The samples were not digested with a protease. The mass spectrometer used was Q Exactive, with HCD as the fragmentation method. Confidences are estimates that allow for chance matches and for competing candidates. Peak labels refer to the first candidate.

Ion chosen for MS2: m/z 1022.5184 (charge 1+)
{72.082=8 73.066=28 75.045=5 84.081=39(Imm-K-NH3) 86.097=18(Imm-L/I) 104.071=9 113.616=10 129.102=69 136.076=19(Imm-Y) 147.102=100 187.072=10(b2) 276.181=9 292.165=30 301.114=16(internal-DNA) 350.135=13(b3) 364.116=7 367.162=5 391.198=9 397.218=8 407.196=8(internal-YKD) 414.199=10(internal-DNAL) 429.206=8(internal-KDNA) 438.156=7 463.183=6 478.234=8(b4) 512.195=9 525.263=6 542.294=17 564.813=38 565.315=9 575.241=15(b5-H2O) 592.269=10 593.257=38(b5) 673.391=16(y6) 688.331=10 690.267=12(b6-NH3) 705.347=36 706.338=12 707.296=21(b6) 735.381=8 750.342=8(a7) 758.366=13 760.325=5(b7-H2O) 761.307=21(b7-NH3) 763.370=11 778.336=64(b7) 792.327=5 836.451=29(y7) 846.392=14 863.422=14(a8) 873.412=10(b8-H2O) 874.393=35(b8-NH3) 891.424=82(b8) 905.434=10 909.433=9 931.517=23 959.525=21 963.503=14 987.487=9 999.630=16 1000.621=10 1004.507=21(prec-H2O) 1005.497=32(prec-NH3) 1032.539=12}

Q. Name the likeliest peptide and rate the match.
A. GEYKDNALL (confidence 0.99)

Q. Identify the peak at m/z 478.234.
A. The ion observed at m/z 478.234 is b4. It represents the first 4 residues (GEYK), charge 1+.

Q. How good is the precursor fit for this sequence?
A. Expected m/z 1022.5153; deviation +3.0 ppm.

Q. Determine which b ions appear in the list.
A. b2, b3, b4, b5, b6, b7 and b8.

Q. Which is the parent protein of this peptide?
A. Syntaxin-binding protein 1 (STXBP1, P61764), residues 193 to 201.